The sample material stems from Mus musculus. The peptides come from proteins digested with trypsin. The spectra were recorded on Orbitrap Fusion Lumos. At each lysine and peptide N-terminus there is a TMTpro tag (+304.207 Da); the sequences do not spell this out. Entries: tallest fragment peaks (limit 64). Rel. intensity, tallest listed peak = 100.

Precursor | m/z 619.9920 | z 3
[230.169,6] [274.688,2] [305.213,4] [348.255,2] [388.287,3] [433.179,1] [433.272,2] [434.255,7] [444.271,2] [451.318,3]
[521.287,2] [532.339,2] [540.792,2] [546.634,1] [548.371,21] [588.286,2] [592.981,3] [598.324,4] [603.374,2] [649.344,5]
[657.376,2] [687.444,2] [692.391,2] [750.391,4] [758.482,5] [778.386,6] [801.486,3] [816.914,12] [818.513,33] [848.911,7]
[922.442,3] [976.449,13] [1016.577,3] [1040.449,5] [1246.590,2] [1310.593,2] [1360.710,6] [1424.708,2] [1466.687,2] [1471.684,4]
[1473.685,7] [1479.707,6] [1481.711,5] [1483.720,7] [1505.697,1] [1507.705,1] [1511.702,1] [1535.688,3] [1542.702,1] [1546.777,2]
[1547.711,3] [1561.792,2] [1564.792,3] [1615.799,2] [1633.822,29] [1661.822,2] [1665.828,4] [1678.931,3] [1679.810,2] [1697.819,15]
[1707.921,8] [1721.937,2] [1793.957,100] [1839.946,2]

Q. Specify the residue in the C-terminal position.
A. Lysine (K)

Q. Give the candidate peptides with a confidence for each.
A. ESQEM[Oxidation]DNRPK [99%]

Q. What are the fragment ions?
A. y2²⁺ (274.688) | cleaved tag (305.213) | b1 (434.255) | y1 (451.318) | b2 (521.287) | y6²⁺ (540.792) | y2 (548.371) | b3 (649.344) | y3-NH3 (687.444) | a4 (750.391) | b4 (778.386) | y4-NH3 (801.486) | y4 (818.513) | b6-CH4SO (976.449) | y6-CH4SO (1016.577) | b6 (1040.449) | b8-CH4SO (1246.590) | b8 (1310.593) | y9-CH4SO (1360.710) | y9 (1424.708)